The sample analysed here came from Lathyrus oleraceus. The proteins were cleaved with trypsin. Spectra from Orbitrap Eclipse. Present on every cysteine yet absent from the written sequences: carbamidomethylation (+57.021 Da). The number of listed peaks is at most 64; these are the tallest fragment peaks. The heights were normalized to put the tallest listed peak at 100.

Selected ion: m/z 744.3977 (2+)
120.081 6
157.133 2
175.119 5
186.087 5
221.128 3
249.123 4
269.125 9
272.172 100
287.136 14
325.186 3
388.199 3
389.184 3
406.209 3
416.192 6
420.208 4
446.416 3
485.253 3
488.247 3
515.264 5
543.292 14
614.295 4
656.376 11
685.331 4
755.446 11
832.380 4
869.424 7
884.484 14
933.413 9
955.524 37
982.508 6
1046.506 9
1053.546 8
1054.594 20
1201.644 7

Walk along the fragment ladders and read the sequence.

Neutral mass 1486.781 Da (precursor m/z 744.3977, 2+).

y ladder from the C-terminus, baseline water + proton = 19.018:
y1 175.119: +156.101 = R
y2 272.172: +97.053 = P
y(n) 543.292: +271.120 = maybe D + R; order not shown
y(n) 656.376: +113.084 = L/I
y(n) 755.446: +99.070 = V
y(n) 884.484: +129.038 = E
y(n) 955.524: +71.040 = A
y(n) 1054.594: +99.070 = V
y(n) 1201.644: +147.050 = F
Difference between MH+ and the last y ion: 286.14 = an unread stretch

The b series is read from the N-terminus and starts from a proton (1.007):
b2 186.087: +185.080 = maybe A + N, or G + Q; order not shown
b3 287.136: +101.049 = T

Sequence with mass gaps: [185.080 Da]TFVAEVL[271.120 Da]PR. L is written for L/I.

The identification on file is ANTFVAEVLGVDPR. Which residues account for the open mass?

Gap 185.080 -> AN (185.080)
Gap 271.120 -> GVD (271.117)
Total: 1486.778 Da calculated, 1486.781 Da from the precursor.

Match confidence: 99%
Peak annotations:
Imm-F 120.08
y1 175.12
b2 186.09
int TF-CO 221.13
int TF 249.12
b3-H2O 269.13
y2 272.17
b3 287.14
b4-H2O 416.19
b5-H2O 515.26
y5 543.29
y6 656.38
y7 755.45
y8 884.48
y9 955.52
y10 1054.59
y11 1201.64